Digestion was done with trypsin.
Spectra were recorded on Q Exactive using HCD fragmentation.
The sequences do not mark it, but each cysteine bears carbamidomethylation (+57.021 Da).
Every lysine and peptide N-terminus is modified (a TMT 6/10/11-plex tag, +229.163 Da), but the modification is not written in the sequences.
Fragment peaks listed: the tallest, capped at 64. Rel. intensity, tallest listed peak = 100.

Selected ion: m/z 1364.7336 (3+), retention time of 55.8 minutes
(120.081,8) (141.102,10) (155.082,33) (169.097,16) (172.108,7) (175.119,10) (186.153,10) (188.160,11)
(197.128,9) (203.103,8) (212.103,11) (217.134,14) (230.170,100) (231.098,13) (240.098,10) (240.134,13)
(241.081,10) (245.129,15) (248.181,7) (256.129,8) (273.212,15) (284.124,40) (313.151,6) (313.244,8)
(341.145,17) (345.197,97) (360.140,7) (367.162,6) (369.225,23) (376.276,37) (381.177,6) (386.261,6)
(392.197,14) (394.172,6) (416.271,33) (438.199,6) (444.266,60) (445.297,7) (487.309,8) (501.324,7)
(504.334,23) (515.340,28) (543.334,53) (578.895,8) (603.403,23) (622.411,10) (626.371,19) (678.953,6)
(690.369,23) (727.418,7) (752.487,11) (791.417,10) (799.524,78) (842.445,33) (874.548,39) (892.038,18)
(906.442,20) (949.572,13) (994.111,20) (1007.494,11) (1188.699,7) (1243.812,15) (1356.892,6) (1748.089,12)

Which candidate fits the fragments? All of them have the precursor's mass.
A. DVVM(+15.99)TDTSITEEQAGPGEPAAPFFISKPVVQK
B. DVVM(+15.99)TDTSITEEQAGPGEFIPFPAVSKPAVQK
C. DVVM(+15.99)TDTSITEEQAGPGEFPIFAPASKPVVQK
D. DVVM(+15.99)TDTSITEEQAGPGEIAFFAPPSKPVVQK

Choice A (DVVM(+15.99)TDTSITEEQAGPGEPAAPFFISKPVVQK). Looking at matched b and y ions, we get 20 for A, 11 for B, 15 for C and 15 for D.

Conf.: near certain, 99%
Peak annotations: y1 (376.276) | y2 (504.334) | y3 (603.403) | y5 (799.524) | y6++ (578.895) | y7 (1243.812) | y7++ (622.411) | y8 (1356.892) | y8++ (678.953) | y9++ (752.487) | y11 (1748.089) | y11++ (874.548) | y14++ (994.111) | b1 (345.197) | b2 (444.266) | b3 (543.334) | b4 (690.369) | b5 (791.417) | b6 (906.442) | b7 (1007.494) | y2-NH3 (487.309) | b4-CH4SO (626.371) | b5-CH4SO (727.418) | b6-CH4SO (842.445) | a2 (416.271) | a3 (515.340) | int(PA-CO) (141.102) | int(GP) (155.082) | int(PA) (169.097) | int(PV) (197.128) | int(TE-CO) (203.103) | int(GPG) (212.103) | int(PF-CO) (217.134) | int(TE) (231.098) | int(PAA) (240.134) | int(PF) (245.129) | int(PGE) (284.124) | int(GPGE) (341.145) | int(TEE) (360.140) | int(PGEP) (381.177) | int(PFF) (392.197) | int(SK) (445.297) | int(PFFISK) (949.572) | F immonium (120.081) | tag ion (230.170)